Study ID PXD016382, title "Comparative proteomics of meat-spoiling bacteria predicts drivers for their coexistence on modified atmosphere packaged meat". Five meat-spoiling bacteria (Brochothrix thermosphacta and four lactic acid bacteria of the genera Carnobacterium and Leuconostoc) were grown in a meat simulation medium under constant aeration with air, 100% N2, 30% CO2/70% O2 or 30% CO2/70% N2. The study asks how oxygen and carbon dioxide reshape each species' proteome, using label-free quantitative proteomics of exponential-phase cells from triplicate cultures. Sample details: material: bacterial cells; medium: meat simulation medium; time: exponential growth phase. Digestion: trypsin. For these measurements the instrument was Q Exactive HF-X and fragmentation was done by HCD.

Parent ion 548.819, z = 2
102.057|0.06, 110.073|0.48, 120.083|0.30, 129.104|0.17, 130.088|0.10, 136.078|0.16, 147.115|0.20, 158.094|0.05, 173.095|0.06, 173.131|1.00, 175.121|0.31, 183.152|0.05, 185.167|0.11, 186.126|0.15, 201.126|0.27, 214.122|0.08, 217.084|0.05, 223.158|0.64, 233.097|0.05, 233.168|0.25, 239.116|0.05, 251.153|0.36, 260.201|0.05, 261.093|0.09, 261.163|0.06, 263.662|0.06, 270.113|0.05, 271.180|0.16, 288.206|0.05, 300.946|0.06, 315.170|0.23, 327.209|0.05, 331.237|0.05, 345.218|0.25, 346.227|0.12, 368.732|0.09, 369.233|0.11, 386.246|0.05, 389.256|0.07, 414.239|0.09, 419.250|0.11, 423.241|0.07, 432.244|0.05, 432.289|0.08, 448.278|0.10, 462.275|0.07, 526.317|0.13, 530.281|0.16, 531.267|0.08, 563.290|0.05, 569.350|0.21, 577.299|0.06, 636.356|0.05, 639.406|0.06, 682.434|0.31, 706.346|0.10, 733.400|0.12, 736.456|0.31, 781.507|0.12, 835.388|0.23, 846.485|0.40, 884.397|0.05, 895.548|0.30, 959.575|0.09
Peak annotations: 147.115 = y1+, 345.218 = y3+, 563.290 = y5+, 733.400 = y7+, 846.485 = y8+, 959.575 = y9+, 251.153 = b2+, 129.104 = y1-H2O+, 130.088 = y1-NH3+, 327.209 = y3-H2O+, 414.239 = y4-H2O+, 346.227 = b3-H2O+, 223.158 = a2+, 110.073 = imm H
Best candidate: HIIGLMSPTK
Match confidence: confident
PTMs: none
Formula: C49H85N13O13S
Backbone bonds with an ion: 6 of 9
Precursor neutral mass: 1095.623 Da
Order not fixed by the main ion series: G4-L5, M6-S7, P8-T9
Probably co-isolated: SLNVIHTALK, charge 2, m/z 548.34; its peaks: 201.126 = b2+, 260.201 = y2+, 315.170 = b3+, 331.237 = y3+, 432.289 = y4+, 569.350 = y5+, 682.434 = y6+, 781.507 = y7+, 895.548 = y8+